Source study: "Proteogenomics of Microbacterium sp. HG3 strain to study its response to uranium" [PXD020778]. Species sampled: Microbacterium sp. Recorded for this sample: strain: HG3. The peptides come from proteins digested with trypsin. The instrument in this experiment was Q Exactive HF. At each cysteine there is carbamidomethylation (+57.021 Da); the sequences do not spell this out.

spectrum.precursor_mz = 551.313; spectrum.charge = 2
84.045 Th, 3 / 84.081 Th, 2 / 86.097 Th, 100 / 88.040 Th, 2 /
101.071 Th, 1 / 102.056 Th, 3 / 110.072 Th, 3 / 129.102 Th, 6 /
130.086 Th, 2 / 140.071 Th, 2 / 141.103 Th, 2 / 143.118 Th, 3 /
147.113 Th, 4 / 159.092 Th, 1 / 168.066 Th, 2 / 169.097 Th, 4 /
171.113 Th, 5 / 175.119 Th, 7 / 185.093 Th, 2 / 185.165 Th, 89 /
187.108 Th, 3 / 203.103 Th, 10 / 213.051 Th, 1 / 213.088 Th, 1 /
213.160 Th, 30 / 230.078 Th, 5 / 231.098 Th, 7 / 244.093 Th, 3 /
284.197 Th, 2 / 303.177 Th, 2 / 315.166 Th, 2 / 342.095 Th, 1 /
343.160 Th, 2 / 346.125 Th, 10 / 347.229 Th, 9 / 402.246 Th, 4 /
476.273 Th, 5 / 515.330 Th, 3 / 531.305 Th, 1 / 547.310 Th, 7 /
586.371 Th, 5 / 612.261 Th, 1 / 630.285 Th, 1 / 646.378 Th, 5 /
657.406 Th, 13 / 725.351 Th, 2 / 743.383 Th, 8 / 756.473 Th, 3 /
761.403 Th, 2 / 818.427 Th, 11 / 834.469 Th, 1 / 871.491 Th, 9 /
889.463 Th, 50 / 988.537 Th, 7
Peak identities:
- 147.113: y1
- 347.229: y3
- 476.273: y4
- 547.310: y5
- 646.378: y6
- 761.403: y7
- 818.427: y8
- 889.463: y9
- 988.537: y10
- 213.160: b2
- 284.197: b3
- 129.102: y1-H2O
- 130.086: y1-NH3
- 185.165: a2
- 143.118: internal-VA-CO
- 171.113: internal-VA
- 244.093: internal-AGD
- 343.160: internal-VAGD
- 84.045: immonium E-H2O
- 84.081: immonium K-NH3
- 86.097: immonium L/I
- 88.040: immonium D
- 102.056: immonium E
Plausible peptides:
- IVAGDVAESLK	0.99
Mods: none
Calculated mass: 1100.6077 Da
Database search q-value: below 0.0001
Order not shown by the fragments: S9-L10
Likely co-fragmented peptide: TEDVAALVQR, charge 2, m/z 551.30; its peaks: y1 175.119, b2 231.098, y2 303.177, b3 346.125, y3 402.246, y4 515.330, y5 586.371, y6 657.406, y7 756.473